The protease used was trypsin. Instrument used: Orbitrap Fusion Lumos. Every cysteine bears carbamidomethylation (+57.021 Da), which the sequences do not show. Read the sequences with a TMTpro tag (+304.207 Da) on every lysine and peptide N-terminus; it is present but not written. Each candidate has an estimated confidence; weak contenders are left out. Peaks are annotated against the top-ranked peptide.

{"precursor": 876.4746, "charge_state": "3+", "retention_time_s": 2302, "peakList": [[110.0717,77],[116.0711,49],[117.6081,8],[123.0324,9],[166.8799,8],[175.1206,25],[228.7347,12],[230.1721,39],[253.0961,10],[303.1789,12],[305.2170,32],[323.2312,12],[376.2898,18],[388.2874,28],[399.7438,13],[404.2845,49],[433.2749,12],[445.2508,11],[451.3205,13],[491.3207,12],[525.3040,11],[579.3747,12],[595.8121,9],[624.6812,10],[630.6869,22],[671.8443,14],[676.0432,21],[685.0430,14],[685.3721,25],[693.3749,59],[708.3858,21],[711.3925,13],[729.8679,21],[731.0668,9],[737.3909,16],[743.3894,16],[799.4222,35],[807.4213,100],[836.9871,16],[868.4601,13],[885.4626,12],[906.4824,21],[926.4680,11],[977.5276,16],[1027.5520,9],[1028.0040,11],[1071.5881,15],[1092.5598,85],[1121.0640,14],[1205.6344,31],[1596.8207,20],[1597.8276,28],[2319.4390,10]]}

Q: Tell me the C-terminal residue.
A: P, proline.

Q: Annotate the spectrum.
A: 116.07 is y1+ +P | 404.28 is b1+ +V | 491.32 is b2+ +S | 693.37 is b4+ +SD | 807.42 is b5+ +N | 906.48 is b6+ +V | 977.53 is b7+ +A | 1092.56 is b8+ +D | 1205.63 is b9+ +L | 671.84 is b10++ +H | 376.29 is a1+ | 253.10 is HD internal | 110.07 is immonium H | 305.22 is intact tag

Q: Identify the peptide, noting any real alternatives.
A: VSSDNVADLHDKYSSVSVP (confidence 90%)

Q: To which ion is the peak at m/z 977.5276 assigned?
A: Identity of m/z 977.5276: b7+ - the first 7 residues (VSSDNVA), charge 1+.

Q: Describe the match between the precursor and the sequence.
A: m/z calculated: 876.4651. Resulting error: +10.8 ppm.

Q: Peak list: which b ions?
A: b1, b2, b4, b5, b6, b7, b8, b9 and b10.